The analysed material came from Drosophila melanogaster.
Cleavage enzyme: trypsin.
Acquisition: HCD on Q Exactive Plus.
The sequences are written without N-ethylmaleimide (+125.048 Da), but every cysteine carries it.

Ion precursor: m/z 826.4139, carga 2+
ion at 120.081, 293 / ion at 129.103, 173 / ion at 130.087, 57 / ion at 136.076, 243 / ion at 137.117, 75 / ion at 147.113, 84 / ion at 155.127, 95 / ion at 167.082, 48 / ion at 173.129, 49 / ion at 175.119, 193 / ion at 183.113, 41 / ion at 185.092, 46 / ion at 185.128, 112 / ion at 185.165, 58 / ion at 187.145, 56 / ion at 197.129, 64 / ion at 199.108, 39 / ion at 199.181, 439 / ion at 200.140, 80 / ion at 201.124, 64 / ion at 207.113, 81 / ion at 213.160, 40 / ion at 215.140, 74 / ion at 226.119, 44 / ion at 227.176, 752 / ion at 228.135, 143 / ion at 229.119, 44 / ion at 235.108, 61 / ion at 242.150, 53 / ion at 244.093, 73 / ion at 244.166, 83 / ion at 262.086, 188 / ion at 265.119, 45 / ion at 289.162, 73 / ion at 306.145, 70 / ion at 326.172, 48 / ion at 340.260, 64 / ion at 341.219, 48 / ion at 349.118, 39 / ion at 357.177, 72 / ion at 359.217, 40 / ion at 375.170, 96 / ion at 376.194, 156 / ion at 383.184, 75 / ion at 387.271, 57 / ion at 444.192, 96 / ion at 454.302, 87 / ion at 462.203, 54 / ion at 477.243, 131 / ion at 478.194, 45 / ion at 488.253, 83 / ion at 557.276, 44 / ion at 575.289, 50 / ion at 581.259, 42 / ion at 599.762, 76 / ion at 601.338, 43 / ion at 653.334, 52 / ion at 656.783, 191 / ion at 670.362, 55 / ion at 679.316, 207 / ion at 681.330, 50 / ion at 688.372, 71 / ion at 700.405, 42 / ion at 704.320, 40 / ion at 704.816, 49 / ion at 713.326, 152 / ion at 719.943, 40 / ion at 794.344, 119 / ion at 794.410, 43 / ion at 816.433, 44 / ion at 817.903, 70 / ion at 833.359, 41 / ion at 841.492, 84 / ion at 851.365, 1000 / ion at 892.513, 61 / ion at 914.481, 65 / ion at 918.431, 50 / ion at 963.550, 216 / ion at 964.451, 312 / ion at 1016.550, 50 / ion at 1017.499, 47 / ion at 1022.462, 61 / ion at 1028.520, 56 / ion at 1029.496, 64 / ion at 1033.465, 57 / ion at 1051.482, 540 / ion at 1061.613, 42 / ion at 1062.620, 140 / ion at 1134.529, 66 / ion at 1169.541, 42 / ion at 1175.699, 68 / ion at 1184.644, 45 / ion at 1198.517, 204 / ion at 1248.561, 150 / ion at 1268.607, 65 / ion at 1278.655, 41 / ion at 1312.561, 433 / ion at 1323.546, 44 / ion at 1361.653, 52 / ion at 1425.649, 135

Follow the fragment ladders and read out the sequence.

The precursor appears at m/z 826.4139 with charge 2+; its neutral mass is 1650.813 Da.

y series read C-terminus first; origin at water plus a proton (19.018):
y1 175.119: +156.101 = R
y2 289.162: +114.043 = N
y3 376.194: +87.032 = S
y4 477.243: +101.049 = T
y(n) 679.316: +202.073 = a mass that would fit A + M, or D + S
y(n) 794.344: +115.028 = D
y(n) 851.365: +57.021 = G
y(n) 964.451: +113.086 = L/I
y(n) 1051.482: +87.031 = S
y(n) 1198.517: +147.035 = M(+15.99)
y(n) 1312.561: +114.044 = N
y(n) 1425.649: +113.088 = L/I
Last y -> MH+ (whole peptide): 226.17 = tentatively L/I + L/I

The b ions, taken from the N-terminus, build up from a proton (1.007):
b2 227.176: +226.169 = tentatively L/I + L/I
b3 340.260: +113.084 = L/I
b4 454.302: +114.042 = N
b5 601.338: +147.036 = M(+15.99)
b6 688.372: +87.034 = S

These steps get as far as {226.169}LNM[+15.9949]SLGD{202.073}TSNR, leaving the gaps open. Mass does not tell L from I, so L stands for either.

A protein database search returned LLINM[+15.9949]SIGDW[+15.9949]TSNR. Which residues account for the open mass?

Gap 226.169 -> LL (226.168)
Gap 202.073 -> W[+15.9949] (202.074)
Peptide mass: 1650.804 Da (calculated).

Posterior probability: 90%
Peak labels:
173.129,int. SI-CO
175.119,y1
183.113,int. SI-H2O
199.181,a2
200.140,int. IN-CO
201.124,int. SI
227.176,b2
228.135,int. IN
262.086,int. NM[+15.9949]
289.162,y2
340.260,b3
341.219,int. LIN
349.118,int. NM[+15.9949]S
375.170,int. INM[+15.9949]
376.194,y3
454.302,b4
462.203,int. INM[+15.9949]S
477.243,y4
488.253,int. LINM[+15.9949]
599.762,y10++
601.338,b5
656.783,y11++
670.362,b6-H2O
679.316,y5
681.330,y12-CH4SO++
688.372,b6
704.320,y12-H2O++
704.816,y12-NH3++
713.326,y12++
794.344,y6
794.410,precursor-CH4SO++
817.903,precursor-NH3++
833.359,y7-H2O
851.365,y7
964.451,y8
1033.465,y9-H2O
1051.482,y9
1198.517,y10
1248.561,y11-CH4SO
1312.561,y11
1361.653,y12-CH4SO
1425.649,y12